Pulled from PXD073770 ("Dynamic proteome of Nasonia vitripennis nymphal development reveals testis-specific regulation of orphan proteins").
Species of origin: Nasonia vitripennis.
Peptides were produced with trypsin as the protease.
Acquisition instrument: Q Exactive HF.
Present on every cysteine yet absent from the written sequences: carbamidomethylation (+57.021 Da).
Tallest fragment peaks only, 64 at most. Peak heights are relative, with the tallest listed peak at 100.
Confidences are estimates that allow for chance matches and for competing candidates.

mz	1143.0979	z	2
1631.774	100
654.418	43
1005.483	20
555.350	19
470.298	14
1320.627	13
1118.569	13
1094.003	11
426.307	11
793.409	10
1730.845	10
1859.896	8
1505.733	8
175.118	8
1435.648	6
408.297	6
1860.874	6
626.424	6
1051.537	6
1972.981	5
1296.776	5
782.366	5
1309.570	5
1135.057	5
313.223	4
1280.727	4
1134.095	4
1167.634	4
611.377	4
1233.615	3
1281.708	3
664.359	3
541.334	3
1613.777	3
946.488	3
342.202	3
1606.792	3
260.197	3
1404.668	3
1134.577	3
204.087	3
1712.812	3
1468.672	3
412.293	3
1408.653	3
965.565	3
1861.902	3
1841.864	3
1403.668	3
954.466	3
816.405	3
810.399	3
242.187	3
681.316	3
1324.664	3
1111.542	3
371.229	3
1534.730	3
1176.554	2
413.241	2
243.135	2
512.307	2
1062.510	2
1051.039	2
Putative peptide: ALKLEVPVDSDIPDESTITSR - 99%
Elemental formula: C98H165N25O37; Calculated monoisotopic mass: 2284.1798 Da; Precursor mass error: +0.6 ppm; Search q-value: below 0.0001; Protein: ATP-citrate synthase (100119651, A0A7M7H182); Location: 148-168
What each peak is: 175.118 y1, 242.187 int(LK), 243.135 int(LE), 313.223 b3, 342.202 int(LEV), 371.229 int(KLE), 408.297 b4-18, 426.307 b4, 470.298 int(KLEV), 555.350 b5, 626.424 a6, 654.418 b6, 664.359 y6, 793.409 y7, 816.405 y15^2, 965.565 b9, 1005.483 y9, 1051.039 y19^2, 1051.537 y19^2+i, 1118.569 y10, 1134.095 parent-18^2, 1134.577 parent-17^2, 1167.634 b11, 1233.615 y11, 1280.727 b12, 1320.627 y12, 1435.648 y13, 1534.730 y14, 1613.777 y15-18, 1631.774 y15, 1712.812 y16-18, 1730.845 y16, 1841.864 y17-18, 1859.896 y17, 1972.981 y18